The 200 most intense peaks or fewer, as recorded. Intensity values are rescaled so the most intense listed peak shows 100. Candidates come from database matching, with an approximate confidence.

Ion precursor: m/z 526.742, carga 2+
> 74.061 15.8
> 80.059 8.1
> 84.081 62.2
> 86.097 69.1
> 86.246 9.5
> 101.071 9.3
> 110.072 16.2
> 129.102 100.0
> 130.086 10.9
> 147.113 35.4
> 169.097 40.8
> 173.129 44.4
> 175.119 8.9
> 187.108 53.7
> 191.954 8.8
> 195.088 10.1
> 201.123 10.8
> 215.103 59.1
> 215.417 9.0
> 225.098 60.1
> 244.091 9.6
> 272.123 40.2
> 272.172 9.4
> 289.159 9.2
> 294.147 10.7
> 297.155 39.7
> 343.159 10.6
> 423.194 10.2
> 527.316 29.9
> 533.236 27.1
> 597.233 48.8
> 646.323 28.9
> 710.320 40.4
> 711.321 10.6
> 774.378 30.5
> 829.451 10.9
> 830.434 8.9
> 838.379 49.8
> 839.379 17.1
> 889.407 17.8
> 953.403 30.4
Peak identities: 129.102 -> y1-H2O; 86.097 -> Imm-L/I; 84.081 -> Imm-K-NH3; 215.103 -> b2; 187.108 -> a2; 838.379 -> y7; 597.233 -> y4; 710.320 -> y5; 272.123 -> b3; 147.113 -> y1; 774.378 -> y7-CH4SO; 953.403 -> y8; 646.323 -> y5-CH4SO; 533.236 -> y4-CH4SO; 889.407 -> y8-CH4SO; 839.379 -> y7 isotope; 130.086 -> y1-NH3; 343.159 -> b4; 711.321 -> y5 isotope; 423.194 -> y3; 244.091 -> internal-DGA
Candidates, best first: {"VDGALC(pam)M(ox)EK": "90%"}
Mods: propionamide on C6 and oxidation on M7
Formula: C42H73N11O16S2
Theoretical neutral mass: 1051.4678 Da
Share of listed intensity explained: 67%
Backbone bonds with an ion: 7 of 8
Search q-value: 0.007
Protein: Hemopexin (HPX, P02790)
Location: 403-411
Protein's organism: Homo sapiens
Observed mass: 1051.469 Da

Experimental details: Species sampled: Homo sapiens. Sample conditions: material: depleted plasma; treatment: adalimumab; clinical group: axial spondyloarthritis, non-responder. Proteins were proteolysed with trypsin. Which instrument? Q Exactive HF.